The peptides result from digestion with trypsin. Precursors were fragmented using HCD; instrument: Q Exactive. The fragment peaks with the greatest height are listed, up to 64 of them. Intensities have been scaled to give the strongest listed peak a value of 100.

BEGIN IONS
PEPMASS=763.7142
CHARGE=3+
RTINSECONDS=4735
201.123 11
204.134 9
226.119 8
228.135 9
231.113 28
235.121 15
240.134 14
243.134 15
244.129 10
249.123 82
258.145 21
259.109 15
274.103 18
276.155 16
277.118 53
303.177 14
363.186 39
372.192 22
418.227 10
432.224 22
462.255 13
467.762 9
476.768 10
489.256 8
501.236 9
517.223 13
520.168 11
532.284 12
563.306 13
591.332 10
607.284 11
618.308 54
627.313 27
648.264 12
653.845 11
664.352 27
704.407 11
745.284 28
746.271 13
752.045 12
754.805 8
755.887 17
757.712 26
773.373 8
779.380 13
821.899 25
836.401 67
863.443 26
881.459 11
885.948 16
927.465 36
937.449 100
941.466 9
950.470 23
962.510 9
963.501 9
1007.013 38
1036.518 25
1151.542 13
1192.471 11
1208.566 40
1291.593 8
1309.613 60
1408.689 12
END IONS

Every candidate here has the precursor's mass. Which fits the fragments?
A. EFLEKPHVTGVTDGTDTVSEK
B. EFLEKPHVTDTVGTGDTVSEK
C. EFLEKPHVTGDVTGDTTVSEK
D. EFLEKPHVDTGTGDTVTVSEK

Candidate C: EFLEKPHVTGDVTGDTTVSEK. How many b and y ions does each candidate match? 18 for A, 15 for B, 22 for C and 15 for D.

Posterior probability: 0.99
Annotated peaks:
937.449 y9
249.123 a2
836.401 y8
1309.613 y13
618.308 b11-H2O^2
277.118 b2
1208.566 y12
363.186 y3
1007.013 y19^2
627.313 b11^2
664.352 y6
757.712 prec-H2O^3
863.443 b7-H2O
821.899 y16^2
1036.518 y10
950.470 y18^2
372.192 b3-H2O
432.224 b7-H2O^2
258.145 y2-H2O
274.103 int TGD
755.887 b14^2
276.155 y2
885.948 y17^2
259.109 b2-H2O
243.134 int LE
235.121 int PH
563.306 y5
462.255 y4
779.380 y7
1151.542 y11
532.284 b9-H2O^2
1408.689 y14
607.284 int PHVTGD
881.459 b7
201.123 int VT
963.501 b8-NH3
962.510 b8-H2O
941.466 y18-H2O^2
501.236 b4-H2O
1291.593 y13-H2O
773.373 y15^2